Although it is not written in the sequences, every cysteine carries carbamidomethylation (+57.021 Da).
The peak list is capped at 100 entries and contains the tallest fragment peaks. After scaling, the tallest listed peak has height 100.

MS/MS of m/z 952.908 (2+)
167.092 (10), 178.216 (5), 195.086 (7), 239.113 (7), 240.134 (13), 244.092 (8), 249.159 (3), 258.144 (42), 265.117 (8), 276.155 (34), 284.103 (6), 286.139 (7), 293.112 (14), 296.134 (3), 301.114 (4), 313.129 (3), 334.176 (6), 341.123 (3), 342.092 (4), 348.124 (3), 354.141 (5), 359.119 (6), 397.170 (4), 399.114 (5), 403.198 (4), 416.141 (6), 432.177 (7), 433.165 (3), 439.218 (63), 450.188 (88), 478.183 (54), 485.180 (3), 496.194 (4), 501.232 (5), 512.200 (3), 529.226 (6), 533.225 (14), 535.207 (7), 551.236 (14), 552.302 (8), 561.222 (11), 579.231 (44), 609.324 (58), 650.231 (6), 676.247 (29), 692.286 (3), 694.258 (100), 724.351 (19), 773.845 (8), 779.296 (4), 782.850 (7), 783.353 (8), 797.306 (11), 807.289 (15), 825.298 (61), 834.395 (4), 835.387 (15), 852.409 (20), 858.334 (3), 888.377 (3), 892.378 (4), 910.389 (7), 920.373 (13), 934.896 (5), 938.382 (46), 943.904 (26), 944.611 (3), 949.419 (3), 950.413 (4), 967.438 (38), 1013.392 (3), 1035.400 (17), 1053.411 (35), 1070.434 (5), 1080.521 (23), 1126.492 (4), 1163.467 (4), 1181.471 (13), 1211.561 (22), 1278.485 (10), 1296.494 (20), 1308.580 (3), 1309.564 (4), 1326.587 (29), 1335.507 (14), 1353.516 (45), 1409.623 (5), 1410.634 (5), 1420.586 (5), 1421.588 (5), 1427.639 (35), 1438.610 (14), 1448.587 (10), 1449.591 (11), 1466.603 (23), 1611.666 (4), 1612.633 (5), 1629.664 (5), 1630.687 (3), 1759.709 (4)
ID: WN[Ammonia-loss]GHTDMIDQDGLYEK, probability 70%
Measured neutral mass: 1903.801 Da
Peak labels: 276.16 y2+; 439.22 y3+; 552.30 y4+; 609.32 y5+; 724.35 y6+; 852.41 y7+; 967.44 y8+; 1080.52 y9+; 1211.56 y10+; 1326.59 y11+; 1427.64 y12+; 782.85 y13++; 284.10 b2+; 341.12 b3+; 478.18 b4+; 579.23 b5+; 694.26 b6+; 825.30 b7+; 938.38 b8+; 1053.41 b9+; 1181.47 b10+; 1296.49 b11+; 1353.52 b12+; 1466.60 b13+; 1629.66 b14+; 258.14 y2-H2O+; 834.40 y7-H2O+; 835.39 y7-NH3+; 949.42 y8-H2O+; 950.41 y8-NH3+; 1308.58 y11-H2O+; 1309.56 y11-NH3+; 1409.62 y12-H2O+; 773.85 y13-H2O++; 561.22 b5-H2O+; 676.25 b6-H2O+; 807.29 b7-H2O+; 920.37 b8-H2O+; 1035.40 b9-H2O+; 1163.47 b10-H2O+; 1278.49 b11-H2O+; 1335.51 b12-H2O+; 1448.59 b13-H2O+; 1611.67 b14-H2O+; 1612.63 b14-NH3+; 313.13 a3+; 450.19 a4+; 551.24 a5+; 797.31 a7+; 910.39 a8+; 1438.61 a13+; 943.90 p-H2O++; 167.09 int. GH-CO; 195.09 int. GH; 239.11 int. HT; 244.09 int. DQ; 265.12 int. YE-CO; 286.14 int. DGL; 293.11 int. YE; 296.13 int. GHT; 301.11 int. QDG; 334.18 int. GLY; 348.12 int. TDM; 354.14 int. HTD; 359.12 int. DQD; 416.14 int. DQDG; 485.18 int. HTDM; 783.35 y13++ isotope; 1410.63 y12-H2O+ isotope; 1449.59 b13-H2O+ isotope

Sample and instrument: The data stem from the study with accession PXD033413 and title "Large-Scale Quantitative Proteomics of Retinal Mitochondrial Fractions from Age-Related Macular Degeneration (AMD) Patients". Origin (species): Homo sapiens. Sample conditions: material: retinal pigment epithelium, organelle-enriched fraction; clinical group: no AMD (Minnesota Grading System stage 1). Cleaved with trypsin. The instrument in this experiment was Orbitrap Fusion Lumos.